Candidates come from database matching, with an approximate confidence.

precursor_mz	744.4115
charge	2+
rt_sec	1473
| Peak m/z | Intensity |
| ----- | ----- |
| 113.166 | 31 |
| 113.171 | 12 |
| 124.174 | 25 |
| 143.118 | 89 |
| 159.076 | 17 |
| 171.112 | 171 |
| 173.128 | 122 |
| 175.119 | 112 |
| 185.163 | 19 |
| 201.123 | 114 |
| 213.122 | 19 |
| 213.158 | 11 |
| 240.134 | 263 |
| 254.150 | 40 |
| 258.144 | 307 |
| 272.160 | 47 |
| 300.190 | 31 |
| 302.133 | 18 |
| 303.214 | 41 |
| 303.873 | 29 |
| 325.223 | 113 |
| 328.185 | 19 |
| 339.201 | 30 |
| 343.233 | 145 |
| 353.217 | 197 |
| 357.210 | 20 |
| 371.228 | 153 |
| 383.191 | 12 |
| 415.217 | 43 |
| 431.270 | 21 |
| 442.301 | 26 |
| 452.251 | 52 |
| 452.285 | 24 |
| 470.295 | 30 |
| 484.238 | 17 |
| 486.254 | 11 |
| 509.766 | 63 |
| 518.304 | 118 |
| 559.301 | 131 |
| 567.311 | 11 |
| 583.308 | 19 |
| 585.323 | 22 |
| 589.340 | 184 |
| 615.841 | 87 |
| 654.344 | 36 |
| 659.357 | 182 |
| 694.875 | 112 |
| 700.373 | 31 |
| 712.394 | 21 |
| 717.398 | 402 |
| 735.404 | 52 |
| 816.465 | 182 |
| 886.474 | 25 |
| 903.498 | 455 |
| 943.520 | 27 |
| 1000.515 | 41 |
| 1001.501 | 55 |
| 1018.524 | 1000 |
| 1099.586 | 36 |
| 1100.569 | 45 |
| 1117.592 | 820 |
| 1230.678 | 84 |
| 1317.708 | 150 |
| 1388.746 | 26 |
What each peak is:
- y1+ +R, 175.119
- y2+ +K, 303.214
- y3+ +Q, 431.270
- y4+ +S, 518.304
- y5+ +A, 589.340
- y6+ +Q, 717.398
- y7+ +V, 816.465
- y8+ +S, 903.498
- y8++, 452.251
- y9+ +D, 1018.524
- y9++, 509.766
- y10+ +V, 1117.592
- y10++, 559.301
- y11+ +I, 1230.678
- y11++, 615.841
- y12+ +S, 1317.708
- y12++, 659.357
- y13+ +A, 1388.746
- y13++, 694.875
- b2+ +VA, 171.112
- b3+ +S, 258.144
- b4+ +I, 371.228
- b5+ +V, 470.295
- b6+ +D, 585.323
- y6-NH3+, 700.373
- y8-NH3+, 886.474
- y9-H2O+, 1000.515
- y9-NH3+, 1001.501
- y10-H2O+, 1099.586
- y10-NH3+, 1100.569
- b3-H2O+, 240.134
- b4-H2O+, 353.217
- b5-H2O+, 452.285
- b6-H2O+, 567.311
- b7-H2O+, 654.344
- a2+, 143.118
- a4+, 343.233
- a5+, 442.301
- precursor-H2O++, 735.404
- internal AS, 159.076
- internal SI-CO, 173.128
- internal IV-CO, 185.163
- internal SI, 201.123
- internal IV, 213.158
- internal ASI-H2O, 254.150
- internal ASI, 272.160
- internal SIV, 300.190
- internal VDS, 302.133
- internal IVD, 328.185
- internal SIVD, 415.217
Peptide call: VASIVDSVQASQKR [very strong, 99%]
Modified residues: none
Error: -1.3 ppm
Intensity explained: 94%
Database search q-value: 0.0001
Protein: Caveolae-associated protein 4 (CAVIN4, Q5BKX8)
Position in protein: 40-53
Protein's organism: Homo sapiens
Precursor neutral mass: 1486.808 Da
Order not shown by the fragments: none

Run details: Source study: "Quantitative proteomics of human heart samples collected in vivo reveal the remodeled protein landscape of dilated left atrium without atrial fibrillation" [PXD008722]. The analysed material came from Homo sapiens. Sample details: material: right atrium biopsy; clinical group: mitral valve regurgitation; fraction: 12. Proteolytic enzyme: trypsin. Fragment spectra were generated by HCD and measured on Q Exactive.